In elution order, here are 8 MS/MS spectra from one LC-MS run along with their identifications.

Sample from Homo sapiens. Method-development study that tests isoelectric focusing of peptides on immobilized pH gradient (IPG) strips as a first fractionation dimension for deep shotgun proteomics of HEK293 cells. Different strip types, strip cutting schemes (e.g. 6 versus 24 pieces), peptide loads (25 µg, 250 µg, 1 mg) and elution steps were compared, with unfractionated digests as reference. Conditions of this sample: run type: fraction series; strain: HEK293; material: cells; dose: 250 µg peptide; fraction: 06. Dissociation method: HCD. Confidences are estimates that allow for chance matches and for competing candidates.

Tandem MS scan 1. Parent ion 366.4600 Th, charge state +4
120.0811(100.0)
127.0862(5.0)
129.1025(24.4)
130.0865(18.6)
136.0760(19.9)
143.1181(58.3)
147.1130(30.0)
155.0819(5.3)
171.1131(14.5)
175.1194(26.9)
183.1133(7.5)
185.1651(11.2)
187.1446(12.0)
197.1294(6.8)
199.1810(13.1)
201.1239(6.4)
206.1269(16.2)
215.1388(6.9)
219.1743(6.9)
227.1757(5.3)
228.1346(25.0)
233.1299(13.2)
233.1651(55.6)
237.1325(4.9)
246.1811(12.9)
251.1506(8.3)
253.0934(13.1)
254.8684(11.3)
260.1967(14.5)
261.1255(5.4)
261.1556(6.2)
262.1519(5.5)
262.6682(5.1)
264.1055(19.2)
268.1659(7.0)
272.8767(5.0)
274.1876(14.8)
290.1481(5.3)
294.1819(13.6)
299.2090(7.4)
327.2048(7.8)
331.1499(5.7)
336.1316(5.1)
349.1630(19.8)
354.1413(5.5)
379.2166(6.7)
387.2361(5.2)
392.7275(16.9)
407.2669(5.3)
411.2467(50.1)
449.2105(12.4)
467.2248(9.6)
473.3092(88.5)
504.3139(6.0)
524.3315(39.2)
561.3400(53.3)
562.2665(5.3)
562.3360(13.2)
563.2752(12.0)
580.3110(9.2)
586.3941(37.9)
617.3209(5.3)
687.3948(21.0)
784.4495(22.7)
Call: VLDHTIPYLHVR
Match confidence: secure
Alternatives: n/a
Intensity explained: 27%; Measured neutral mass: 1461.811 Da; Order not fixed by the main ion series: V1-D3, T5-I6
Assignments:
136.08: Imm-Y
175.12: y1
185.17: a2
206.13: y3²⁺
233.13: b4²⁺
262.15: y6³⁺
262.67: y4²⁺
274.19: y2
336.13: int. DHT-H2O
354.14: int. DHT
379.22: y9³⁺
392.73: y6²⁺
411.25: y3
467.22: int. LDHT
524.33: y4
617.32: y10-NH3²⁺
687.39: y5
784.45: y6

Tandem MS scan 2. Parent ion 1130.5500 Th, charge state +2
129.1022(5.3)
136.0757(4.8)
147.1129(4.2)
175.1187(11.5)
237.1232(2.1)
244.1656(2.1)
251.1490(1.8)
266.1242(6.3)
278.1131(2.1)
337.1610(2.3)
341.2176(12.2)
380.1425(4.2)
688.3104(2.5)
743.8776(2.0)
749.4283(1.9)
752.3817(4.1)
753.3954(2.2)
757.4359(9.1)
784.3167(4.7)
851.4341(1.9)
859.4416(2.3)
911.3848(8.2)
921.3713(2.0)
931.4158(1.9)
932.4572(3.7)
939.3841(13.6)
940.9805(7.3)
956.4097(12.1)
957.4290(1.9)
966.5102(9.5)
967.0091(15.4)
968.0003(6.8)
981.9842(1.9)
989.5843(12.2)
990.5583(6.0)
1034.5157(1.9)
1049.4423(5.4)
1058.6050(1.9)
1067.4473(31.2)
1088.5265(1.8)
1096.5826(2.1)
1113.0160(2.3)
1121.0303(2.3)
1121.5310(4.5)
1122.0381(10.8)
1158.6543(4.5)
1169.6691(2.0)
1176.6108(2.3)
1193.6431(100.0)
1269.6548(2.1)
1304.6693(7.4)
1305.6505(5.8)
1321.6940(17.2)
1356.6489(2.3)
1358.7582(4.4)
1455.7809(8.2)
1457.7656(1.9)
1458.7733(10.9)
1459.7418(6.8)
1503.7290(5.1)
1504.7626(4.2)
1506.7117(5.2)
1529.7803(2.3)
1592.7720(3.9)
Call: TYDYSTAHQPGPNAPLSWVR
Match confidence: probable
Alternatives: n/a
Intensity explained: 61%; Measured neutral mass: 2259.085 Da; Order not fixed by the main ion series: T1-D3, S5-T6, G11-A14, P15-V19
Assignments:
136.08: Imm-Y
175.12: y1
237.12: a2
266.12: int. HQ
337.16: int. AHQ
380.14: b3
757.44: y6
784.32: b7-H2O
859.44: y16²⁺
911.38: a8
921.37: b8-H2O
932.46: y17-NH3²⁺
939.38: b8
940.98: y17²⁺
1049.44: b9-H2O
1067.45: b9
1096.58: y10
1121.53: parent-H2O²⁺
1122.04: parent-NH3²⁺
1176.61: y11-NH3
1193.64: y11
1304.67: y12-NH3
1321.69: y12
1458.77: y13
1529.78: y14

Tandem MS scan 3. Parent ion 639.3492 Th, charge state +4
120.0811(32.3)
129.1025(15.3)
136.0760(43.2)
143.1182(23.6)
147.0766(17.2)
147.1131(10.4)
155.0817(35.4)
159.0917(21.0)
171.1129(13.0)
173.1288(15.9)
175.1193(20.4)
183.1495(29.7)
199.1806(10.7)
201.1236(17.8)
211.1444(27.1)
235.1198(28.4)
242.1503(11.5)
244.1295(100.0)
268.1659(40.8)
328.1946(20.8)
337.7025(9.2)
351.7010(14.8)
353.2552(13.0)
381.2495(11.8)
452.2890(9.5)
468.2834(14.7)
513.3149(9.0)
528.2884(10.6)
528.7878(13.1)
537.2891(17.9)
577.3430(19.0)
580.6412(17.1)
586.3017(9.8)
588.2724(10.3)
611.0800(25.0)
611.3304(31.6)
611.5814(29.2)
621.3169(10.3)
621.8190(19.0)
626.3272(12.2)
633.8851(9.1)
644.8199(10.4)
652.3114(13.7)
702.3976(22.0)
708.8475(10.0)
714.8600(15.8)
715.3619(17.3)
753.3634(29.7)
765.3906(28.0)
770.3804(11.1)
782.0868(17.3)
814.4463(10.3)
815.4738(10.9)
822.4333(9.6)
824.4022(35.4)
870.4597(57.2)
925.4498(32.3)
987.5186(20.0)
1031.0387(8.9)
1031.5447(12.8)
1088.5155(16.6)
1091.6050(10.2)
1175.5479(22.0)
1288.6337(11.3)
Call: IPGLLSPHPLLQLSYTATDRHPQ
Match confidence: secure
Alternatives: n/a
Intensity explained: 75%; Measured neutral mass: 2553.368 Da; Order not fixed by the main ion series: P9-L10, R20-H21
Assignments:
136.08: Imm-Y
143.12: int. GL-CO
147.08: y1
155.08: int. PG
171.11: int. GL
173.13: int. LS-CO
183.15: a2
201.12: int. LS
211.14: b2
235.12: int. PH
242.15: int. LQ
244.13: y2
268.17: b3
353.26: a4
381.25: b4
452.29: int. PLLQ
468.28: int. PGLLS
513.31: b10²⁺
537.29: y4
580.64: y15³⁺
588.27: y10²⁺
611.08: y22⁴⁺
611.33: y22⁴⁺ 13C
611.58: y22⁴⁺ 13C2
626.33: y16³⁺
633.89: b12²⁺
644.82: y11²⁺
652.31: y5
708.85: y12²⁺
753.36: y6
765.39: y13²⁺
782.09: y21³⁺
814.45: y22³⁺
815.47: b8
824.40: y7
870.46: y15²⁺
925.45: y8
987.52: y17²⁺
1031.04: y18²⁺
1031.54: y18²⁺ 13C
1088.52: y9
1175.55: y10
1288.63: y11

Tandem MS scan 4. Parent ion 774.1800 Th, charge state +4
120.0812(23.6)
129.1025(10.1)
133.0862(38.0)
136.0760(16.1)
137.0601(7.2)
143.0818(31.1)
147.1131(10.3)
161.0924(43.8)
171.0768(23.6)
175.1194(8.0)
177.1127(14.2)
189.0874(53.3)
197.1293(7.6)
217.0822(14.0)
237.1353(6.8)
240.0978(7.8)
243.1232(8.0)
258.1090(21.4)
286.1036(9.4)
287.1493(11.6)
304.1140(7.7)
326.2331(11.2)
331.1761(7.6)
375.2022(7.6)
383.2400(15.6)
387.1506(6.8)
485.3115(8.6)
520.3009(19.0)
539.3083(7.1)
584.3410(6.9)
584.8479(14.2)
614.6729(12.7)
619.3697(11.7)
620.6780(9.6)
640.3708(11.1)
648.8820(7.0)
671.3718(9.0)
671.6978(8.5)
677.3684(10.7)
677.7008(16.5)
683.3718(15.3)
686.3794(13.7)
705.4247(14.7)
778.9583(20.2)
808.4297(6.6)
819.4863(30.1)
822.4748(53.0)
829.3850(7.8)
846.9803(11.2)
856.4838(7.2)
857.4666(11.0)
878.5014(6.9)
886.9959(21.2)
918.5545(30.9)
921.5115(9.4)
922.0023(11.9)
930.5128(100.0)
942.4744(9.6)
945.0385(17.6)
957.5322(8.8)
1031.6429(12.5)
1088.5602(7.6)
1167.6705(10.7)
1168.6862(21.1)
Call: [Carbamyl]-HIKLPQASKSTSESFIQHIVSLVHHVK
Match confidence: secure
Alternatives: n/a
Intensity explained: 59%; Measured neutral mass: 3092.691 Da; Order not fixed by the main ion series: H1-K9, S10-T11, S21-L22, H25-V26
Assignments:
120.08: Imm-F
129.10: y1-H2O
147.11: y1
161.09: int. ST-CO
171.08: int. ST-H2O
189.09: int. ST
217.08: int. SE
237.14: int. VH
286.10: int. SES-H2O
304.11: int. SES
383.24: y3
520.30: y4
584.85: y10²⁺
619.37: y5
620.68: y16³⁺
640.37: y11-NH3²⁺
648.88: y11²⁺
683.37: y18³⁺
705.42: y12²⁺
778.96: y13²⁺
819.49: y7
822.47: y14²⁺
887.00: y15²⁺
918.55: y8
921.51: y16-H2O²⁺
922.00: y16-NH3²⁺
930.51: y16²⁺
1031.64: y9

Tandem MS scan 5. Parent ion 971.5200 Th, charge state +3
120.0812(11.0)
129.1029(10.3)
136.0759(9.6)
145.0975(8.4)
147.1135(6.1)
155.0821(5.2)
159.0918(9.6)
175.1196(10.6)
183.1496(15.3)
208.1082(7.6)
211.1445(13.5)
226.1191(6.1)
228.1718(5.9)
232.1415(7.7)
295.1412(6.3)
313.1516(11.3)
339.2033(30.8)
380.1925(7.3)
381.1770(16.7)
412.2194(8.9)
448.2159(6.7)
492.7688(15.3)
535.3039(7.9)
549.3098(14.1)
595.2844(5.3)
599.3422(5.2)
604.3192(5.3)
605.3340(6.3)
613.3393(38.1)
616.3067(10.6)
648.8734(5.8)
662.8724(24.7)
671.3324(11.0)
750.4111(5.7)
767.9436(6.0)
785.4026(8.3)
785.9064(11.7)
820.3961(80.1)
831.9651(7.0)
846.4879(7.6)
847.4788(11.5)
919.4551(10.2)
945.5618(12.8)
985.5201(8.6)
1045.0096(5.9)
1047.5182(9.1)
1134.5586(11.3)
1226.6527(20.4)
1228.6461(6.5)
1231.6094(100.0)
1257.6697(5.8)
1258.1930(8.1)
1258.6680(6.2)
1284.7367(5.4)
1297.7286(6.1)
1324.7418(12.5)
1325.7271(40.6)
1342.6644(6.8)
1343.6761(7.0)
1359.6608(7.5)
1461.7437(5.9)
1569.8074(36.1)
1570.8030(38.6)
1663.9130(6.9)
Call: QPATPLTVGHLQVPLQPSQVPQFSEGR isolated at M+1
Match confidence: probable
Alternatives: n/a
Intensity explained: 81%; Measured neutral mass: 2911.538 Da (M+1 peak); Order not fixed by the main ion series: Q1-P2, A3-T4, P5-V13, P14-L15, P21-Q22, S24-E25
Assignments:
120.08: Imm-F
175.12: y1
183.15: int. PL-CO
208.11: b2-H2O
211.14: int. PL
226.12: b2
232.14: y2
295.14: int. QPS-H2O
313.15: int. QPS
339.20: int. PLQ
380.19: b4-H2O
381.18: b4-NH3
412.22: int. PSQV
448.22: y4
492.77: b10-H2O²⁺
549.31: b11-H2O²⁺
595.28: y5
613.34: b12-H2O²⁺
616.31: y11²⁺
662.87: b13-H2O²⁺
671.33: y12-H2O²⁺
767.94: b15-H2O²⁺
785.40: y14²⁺
785.91: y14²⁺ 13C
820.40: y7
831.97: b16-H2O²⁺
847.48: b9-H2O
919.46: y8
985.52: b10-NH3
1047.52: y9
1134.56: y10
1226.65: b12-NH3
1231.61: y11
1257.67: y23²⁺
1324.74: b13-H2O
1325.73: b13-NH3
1359.66: y12
1569.81: y14
1570.80: y14 13C
1663.91: b16-NH3

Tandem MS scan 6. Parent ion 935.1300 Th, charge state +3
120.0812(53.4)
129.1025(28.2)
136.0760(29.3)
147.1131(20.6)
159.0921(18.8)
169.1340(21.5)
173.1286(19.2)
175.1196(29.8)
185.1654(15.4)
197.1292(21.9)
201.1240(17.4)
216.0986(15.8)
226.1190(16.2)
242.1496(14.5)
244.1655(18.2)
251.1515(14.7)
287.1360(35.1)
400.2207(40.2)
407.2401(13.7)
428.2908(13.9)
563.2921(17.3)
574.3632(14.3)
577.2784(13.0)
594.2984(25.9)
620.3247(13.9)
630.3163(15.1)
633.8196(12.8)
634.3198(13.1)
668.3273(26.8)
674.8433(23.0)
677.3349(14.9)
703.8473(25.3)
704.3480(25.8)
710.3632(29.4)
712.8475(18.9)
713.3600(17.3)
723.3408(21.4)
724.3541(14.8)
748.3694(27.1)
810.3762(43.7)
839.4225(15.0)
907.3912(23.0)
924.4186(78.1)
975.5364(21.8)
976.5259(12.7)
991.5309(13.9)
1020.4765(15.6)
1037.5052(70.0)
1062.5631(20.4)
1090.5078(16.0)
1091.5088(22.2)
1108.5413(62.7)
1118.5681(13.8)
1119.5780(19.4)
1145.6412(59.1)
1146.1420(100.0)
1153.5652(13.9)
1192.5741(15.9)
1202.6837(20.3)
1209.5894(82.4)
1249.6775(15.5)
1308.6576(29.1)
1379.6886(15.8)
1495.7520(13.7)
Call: FPTNLHPMSQLSAAVTALNSESNFAR
Match confidence: secure
Alternatives: n/a
Intensity explained: 59%; Measured neutral mass: 2802.368 Da; Order not fixed by the main ion series: F1-H6, P7-Q10, S22-A25
Assignments:
120.08: Imm-F
173.13: int. LS-CO
175.12: y1
201.12: int. LS
216.10: int. TN
242.15: int. QL
251.15: int. LH
400.22: int. QLSA
563.29: int. PTNLH
577.28: b10²⁺
594.30: y5
633.82: b11²⁺
634.32: b11²⁺ 13C
668.33: b12-H2O²⁺
677.33: b12²⁺
703.85: b13-H2O²⁺
704.35: b13-NH3²⁺
710.36: b6
712.85: b13²⁺
723.34: y6
748.37: b14²⁺
810.38: y7
839.42: b16-H2O²⁺
907.39: y8-NH3
924.42: y8
1020.48: y9-NH3
1037.51: y9
1091.51: y10-NH3
1108.54: y10
1192.57: y11-NH3
1209.59: y11
1308.66: y12
1379.69: y13
1495.75: b14

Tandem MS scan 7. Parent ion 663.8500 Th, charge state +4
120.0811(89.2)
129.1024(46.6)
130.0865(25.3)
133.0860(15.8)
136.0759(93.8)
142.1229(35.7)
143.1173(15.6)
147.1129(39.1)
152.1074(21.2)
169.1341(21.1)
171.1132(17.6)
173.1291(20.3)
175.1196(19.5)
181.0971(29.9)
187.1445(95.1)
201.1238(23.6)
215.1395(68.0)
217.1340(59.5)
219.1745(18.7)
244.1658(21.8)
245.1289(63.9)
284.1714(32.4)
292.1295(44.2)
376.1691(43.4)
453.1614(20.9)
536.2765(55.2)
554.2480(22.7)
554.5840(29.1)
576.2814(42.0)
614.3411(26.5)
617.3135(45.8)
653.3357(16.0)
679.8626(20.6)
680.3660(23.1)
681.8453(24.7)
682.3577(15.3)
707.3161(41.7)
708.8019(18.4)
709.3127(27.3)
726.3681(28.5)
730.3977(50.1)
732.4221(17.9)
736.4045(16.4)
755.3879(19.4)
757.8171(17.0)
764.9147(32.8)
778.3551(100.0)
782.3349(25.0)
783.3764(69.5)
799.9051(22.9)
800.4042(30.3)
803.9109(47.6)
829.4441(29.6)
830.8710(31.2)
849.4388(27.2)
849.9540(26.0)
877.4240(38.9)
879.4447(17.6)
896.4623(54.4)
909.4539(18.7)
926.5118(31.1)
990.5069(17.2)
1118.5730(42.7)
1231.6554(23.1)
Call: [Acetyl]-NSIVFTKLTPFMLGALVAMYEHK
Match confidence: secure
Alternatives: n/a
Intensity explained: 39%; Measured neutral mass: 2651.371 Da; Order not fixed by the main ion series: N1-T9, G14-A15, Y20-E21
Assignments:
120.08: Imm-F
129.10: y1-H2O
130.09: y1-NH3
136.08: Imm-Y
147.11: y1
284.17: y2
376.17: int. PFM
536.28: y14³⁺
576.28: y4
617.31: int. PFMLGA
681.85: y12²⁺
707.32: y5
755.39: y13²⁺
778.36: y6
803.91: y14²⁺
877.42: y7
990.51: y8
1118.57: y10
1231.66: y11

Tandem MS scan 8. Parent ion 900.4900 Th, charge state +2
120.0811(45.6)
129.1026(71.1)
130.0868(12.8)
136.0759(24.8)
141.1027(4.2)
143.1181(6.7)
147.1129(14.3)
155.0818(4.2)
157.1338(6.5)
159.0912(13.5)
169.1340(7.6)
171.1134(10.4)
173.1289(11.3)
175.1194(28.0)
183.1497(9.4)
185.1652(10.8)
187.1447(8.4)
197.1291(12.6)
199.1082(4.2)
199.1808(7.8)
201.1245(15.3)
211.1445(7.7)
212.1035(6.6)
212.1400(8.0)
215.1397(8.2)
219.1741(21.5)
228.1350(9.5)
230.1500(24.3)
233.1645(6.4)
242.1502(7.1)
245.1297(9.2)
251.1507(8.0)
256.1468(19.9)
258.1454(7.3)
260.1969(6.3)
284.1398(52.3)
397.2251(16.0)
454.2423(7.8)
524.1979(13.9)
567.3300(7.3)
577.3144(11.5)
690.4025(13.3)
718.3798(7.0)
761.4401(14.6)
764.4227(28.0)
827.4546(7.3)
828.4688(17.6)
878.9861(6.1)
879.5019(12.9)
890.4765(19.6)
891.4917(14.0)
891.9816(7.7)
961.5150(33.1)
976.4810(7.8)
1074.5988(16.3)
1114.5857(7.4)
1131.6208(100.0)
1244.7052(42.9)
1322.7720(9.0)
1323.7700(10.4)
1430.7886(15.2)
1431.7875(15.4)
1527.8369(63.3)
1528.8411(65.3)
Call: [Carbamyl]-TKPWIGLAEALGTLMR
Match confidence: secure
Alternatives: n/a
Intensity explained: 50%; Measured neutral mass: 1798.965 Da; Order not fixed by the main ion series: G12-M15
Assignments:
159.09: Imm-W
175.12: y1
242.15: int. GLA
397.23: int. PWI
454.24: int. PWIG
567.33: int. PWIGL
577.31: y5
690.40: y6
761.44: y7
764.42: y14²⁺
828.47: y15²⁺
890.48: y8
891.49: parent-H2O²⁺
891.98: parent-NH3²⁺
961.52: y9
1074.60: y10
1114.59: y11-NH3
1131.62: y11
1244.71: y12
1430.79: y13
1431.79: y13 13C
1527.84: y14
1528.84: y14 13C